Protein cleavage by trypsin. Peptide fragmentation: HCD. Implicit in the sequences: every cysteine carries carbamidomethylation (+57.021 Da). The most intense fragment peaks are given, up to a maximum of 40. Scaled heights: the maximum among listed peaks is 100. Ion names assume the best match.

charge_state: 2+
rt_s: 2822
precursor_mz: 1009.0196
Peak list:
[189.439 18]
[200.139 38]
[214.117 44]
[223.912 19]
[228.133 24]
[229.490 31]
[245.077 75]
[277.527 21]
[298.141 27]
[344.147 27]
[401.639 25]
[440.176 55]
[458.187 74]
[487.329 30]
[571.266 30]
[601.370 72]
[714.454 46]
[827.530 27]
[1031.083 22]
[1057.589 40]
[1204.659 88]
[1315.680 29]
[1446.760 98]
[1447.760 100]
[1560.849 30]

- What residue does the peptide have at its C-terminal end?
  Lysine, K.

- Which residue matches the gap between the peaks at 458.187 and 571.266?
  The two peaks differ by 113.079; this matches leucine or isoleucine (L/I), residue mass 113.084.

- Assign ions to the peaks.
  487.329 [y4+]; 601.370 [y5+ +N]; 714.454 [y6+ +I]; 827.530 [y7+ +L]; 1057.589 [y9+ +DD]; 1204.659 [y10+ +F]; 1446.760 [y12+ +NQ]; 245.077 [b2+ +ED]; 344.147 [b3+ +V]; 458.187 [b4+ +N]; 571.266 [b5+ +I]; 1315.680 [y11-NH3+]; 440.176 [b4-H2O+]; 200.139 [NI-CO internal]; 214.117 [VN internal]; 228.133 [NI internal]; 1447.760 [y12+ 13C]

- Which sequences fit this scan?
  EDVNINQFDDLINNILK
Est. probability: 99%

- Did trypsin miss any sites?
  There are none.

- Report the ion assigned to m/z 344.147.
  Ion b3+ is the peak at m/z 344.147: the first 3 residues (EDV), charge 1+.

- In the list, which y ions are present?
  y4, y5, y6, y7, y9, y10 and y12.